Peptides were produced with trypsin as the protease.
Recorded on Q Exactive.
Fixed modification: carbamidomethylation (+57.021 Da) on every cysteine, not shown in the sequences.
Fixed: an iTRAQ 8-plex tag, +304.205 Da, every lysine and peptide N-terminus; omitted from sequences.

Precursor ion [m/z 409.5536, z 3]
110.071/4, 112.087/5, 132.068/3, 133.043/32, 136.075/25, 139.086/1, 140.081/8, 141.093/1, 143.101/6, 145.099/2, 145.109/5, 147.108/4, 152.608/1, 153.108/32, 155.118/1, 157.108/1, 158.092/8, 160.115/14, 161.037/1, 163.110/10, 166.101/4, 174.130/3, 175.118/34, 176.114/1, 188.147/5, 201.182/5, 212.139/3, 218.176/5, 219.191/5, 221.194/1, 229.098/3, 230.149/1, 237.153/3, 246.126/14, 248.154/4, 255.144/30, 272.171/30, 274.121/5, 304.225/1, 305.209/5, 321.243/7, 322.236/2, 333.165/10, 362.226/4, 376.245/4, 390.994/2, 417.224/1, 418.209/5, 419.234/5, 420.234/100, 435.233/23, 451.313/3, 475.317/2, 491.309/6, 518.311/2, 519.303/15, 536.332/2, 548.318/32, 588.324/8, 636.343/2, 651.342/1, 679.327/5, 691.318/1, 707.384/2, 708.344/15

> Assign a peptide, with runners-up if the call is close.
DVCLYPR
Conf.: confident, 99%

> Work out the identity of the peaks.
112.087 immonium R-NH3; 133.043 immonium C(cam); 136.075 immonium Y; 157.108 y1-H2O+; 158.092 y1-NH3+; 175.118 y1+; 246.126 int CL-CO; 255.144 y2-NH3+; 272.171 y2+; 274.121 int CL; 305.209 whole tag; 417.224 y3-H2O+; 418.209 y3-NH3+; 420.234 b1+; 435.233 y3+; 491.309 a2+; 519.303 b2+; 548.318 y4+; 651.342 a3+; 679.327 b3+; 691.318 y5-NH3+; 708.344 y5+

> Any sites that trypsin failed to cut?
There are none.